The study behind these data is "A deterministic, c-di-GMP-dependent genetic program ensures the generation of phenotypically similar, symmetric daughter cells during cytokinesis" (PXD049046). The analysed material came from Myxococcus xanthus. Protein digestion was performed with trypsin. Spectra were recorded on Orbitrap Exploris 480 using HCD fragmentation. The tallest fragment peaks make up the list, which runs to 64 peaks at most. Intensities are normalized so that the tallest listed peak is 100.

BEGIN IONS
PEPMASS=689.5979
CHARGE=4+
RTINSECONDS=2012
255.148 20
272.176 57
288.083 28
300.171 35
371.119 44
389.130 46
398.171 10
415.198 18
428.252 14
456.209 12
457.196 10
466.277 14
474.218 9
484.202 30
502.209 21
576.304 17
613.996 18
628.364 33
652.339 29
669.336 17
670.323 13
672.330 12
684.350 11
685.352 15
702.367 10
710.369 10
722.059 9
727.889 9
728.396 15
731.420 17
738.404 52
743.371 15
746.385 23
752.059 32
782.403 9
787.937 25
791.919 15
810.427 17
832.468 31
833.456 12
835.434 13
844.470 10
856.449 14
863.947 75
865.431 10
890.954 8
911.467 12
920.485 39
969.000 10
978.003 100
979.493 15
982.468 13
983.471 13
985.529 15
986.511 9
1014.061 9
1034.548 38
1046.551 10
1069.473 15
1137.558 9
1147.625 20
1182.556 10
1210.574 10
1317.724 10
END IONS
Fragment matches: y19 2+ 978.003; y17 2+ 863.947; internal-LW-CO 272.176; b4 389.130; b4-H2O 371.119; y18 2+ 920.485; y20 2+ 1034.548; internal-LW 300.171; y21 3+ 752.059; y7 832.468; b5-H2O 484.202; y19 3+ 652.339; b3 288.083; b5 502.209; y10 1147.625; y18 3+ 613.996; internal-WLD 415.198; y17 3+ 576.304; y6 731.420; y13 2+ 13C 728.396; prec-NH3 4+ 685.352; y15 2+ 791.919; y8 2+ 466.277; y4 428.252; y16 2+ 835.434; y19-H2O 2+ 969.000; y12 1317.724; y9 1046.551; y13 2+ 727.889; a5 474.218
Top candidate: DGDTLWLDLGSGAHAVTDVTFRPPSK 99%
Mods: none
Molecular formula: C122H187N33O40
Monoisotopic mass: 2754.3613 Da
Mass error: +0.4 ppm
Cleavages seen: 17 of 25
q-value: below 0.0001
Measured neutral mass: 2754.362 Da
Stretches of unproven order: D1-D3, G12-A13, A15-V16, F21-R22, P23-K26